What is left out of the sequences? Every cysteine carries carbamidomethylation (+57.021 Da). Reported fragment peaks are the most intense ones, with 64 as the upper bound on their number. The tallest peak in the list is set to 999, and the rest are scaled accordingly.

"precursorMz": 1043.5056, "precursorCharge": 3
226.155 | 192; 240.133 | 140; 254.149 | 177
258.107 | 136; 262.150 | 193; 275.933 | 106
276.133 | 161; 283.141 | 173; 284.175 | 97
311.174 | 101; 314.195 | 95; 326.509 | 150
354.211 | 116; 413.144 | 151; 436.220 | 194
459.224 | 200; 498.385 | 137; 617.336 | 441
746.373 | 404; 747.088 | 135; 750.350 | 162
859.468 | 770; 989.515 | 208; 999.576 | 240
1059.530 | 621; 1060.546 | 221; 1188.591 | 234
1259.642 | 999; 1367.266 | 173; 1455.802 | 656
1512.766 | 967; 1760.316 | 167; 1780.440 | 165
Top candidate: ANPVFDYQLYFQEPGVAEAELEQNLSR as its M+1 isotope
Confidence: 0.90
Close rivals: none close
Theoretical neutral mass: 3126.4934 Da; Share of listed intensity explained: 63%; Protein match: Bifunctional epoxide hydrolase 2 (EPHX2, P34913); Position in protein: 377-403; Taxon: Homo sapiens; Precursor neutral mass: 3127.495 Da (M+1 peak); Order not shown by the fragments: A1-P3, V4-E13, P14-V16, A19-E20, Q23-L25, S26-R27
Peak annotations: internal-PGV at 254.149 | internal-QE at 258.107 | y2 at 262.150 | internal-FQ at 276.133 | b3 at 283.141 | internal-NPV at 311.174 | internal-PVFD at 459.224 | y5 at 617.336 | y6 at 746.373 | internal-PVFDYQ at 750.350 | y7 at 859.468 | y9 at 1059.530 | y10 at 1188.591 | y11 at 1259.642 | y14 at 1512.766

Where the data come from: The material is from Homo sapiens. Recorded for this sample: material: colon mucosa biopsy; clinical group: rheumatoid arthritis, gastrointestinal healthy; method: label-free LC-MS/MS, Q Exactive Plus, positive DDA. The protease here was trypsin. Peptides were fragmented with HCD.